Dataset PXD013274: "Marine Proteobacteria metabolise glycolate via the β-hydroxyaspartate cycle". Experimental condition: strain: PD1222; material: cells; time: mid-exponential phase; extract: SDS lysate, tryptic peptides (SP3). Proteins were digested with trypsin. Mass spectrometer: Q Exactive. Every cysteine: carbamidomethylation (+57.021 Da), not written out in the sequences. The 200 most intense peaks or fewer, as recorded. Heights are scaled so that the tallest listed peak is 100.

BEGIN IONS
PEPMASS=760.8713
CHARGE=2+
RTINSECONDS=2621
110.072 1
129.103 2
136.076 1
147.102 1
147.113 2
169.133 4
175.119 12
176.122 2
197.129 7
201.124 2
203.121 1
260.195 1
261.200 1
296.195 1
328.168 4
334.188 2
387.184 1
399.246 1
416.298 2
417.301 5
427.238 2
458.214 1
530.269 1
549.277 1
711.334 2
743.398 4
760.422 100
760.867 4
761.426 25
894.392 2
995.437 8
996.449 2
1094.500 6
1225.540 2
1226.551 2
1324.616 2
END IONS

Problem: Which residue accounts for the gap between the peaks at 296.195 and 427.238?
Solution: The spacing of 131.043 matches methionine (M), whose residue mass is 131.040.

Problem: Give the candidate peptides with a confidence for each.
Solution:
#1 VPVMVTCSHFSTR (99%)

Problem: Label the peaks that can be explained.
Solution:
* 175.119 = y1+
* 894.392 = y7+
* 995.437 = y8+
* 1094.500 = y9+
* 1225.540 = y10+
* 1324.616 = y11+
* 711.334 = y12++
* 197.129 = b2+
* 296.195 = b3+
* 427.238 = b4+
* 169.133 = a2+
* 399.246 = a4+
* 760.867 = prec++
* 201.124 = internal VT
* 328.168 = internal PVM
* 110.072 = imm H
* 176.122 = y1+ M+1
* 996.449 = y8+ M+1
* 1226.551 = y10+ M+1

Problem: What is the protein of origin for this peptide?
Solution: 2-dehydro-3-deoxy-L-arabinonate dehydratase (Pden_4666, A1BB33), residues 78 to 90.